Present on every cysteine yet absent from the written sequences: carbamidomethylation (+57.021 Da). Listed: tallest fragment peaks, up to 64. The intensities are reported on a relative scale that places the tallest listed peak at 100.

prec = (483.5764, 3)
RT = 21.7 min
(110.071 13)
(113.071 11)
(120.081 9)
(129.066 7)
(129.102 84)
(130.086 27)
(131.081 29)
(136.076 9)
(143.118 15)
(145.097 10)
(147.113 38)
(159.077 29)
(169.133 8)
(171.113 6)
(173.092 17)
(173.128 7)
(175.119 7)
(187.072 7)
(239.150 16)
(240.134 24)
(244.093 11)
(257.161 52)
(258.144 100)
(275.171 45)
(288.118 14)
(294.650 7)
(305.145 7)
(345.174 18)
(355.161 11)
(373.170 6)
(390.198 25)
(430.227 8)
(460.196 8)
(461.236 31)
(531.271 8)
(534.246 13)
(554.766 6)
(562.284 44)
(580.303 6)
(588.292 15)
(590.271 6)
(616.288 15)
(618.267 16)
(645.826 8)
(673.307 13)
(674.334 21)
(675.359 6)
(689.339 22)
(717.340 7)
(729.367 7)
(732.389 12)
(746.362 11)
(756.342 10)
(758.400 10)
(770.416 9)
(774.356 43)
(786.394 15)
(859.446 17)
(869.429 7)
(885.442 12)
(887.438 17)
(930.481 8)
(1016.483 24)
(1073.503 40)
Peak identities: y(1) +K 147.113; y(2) +Q 275.171; y(3) +D 390.198; y(4) +A 461.236; y(5) +T 562.284; y(7) +GL 732.389; y(11)^2 580.303; y(12)^2 +M 645.826; y(13)^2 +G 674.334; b(2) +TG 159.077; b(6) 618.267; b(7) +V 717.340; b(8) +G 774.356; b(9) +L 887.438; y(1)-H2O 129.102; y(1)-NH3 130.086; y(2)-H2O 257.161; y(2)-NH3 258.144; y(3)-NH3 373.170; b(8)-H2O 756.342; b(9)-H2O 869.429; a(2) 131.081; a(6) 590.271; a(7) 689.339; a(8) 746.362; a(9) 859.446; internal GL-CO 143.118; internal TA-CO 145.097; internal GL 171.113; internal TA 173.092; internal AD 187.072; internal DQ 244.093; internal TAD 288.118; internal GMDR 460.196
Best candidate: TGMDRGVGLTADQK - confident
Mods: none
Elemental formula: C58H101N19O22S
Share of listed intensity explained: 69%
Neutral mass: 1447.707 Da

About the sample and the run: Experimental condition: run type: standard. Method used for fragmentation: HCD. Sample: chemically synthesised peptides.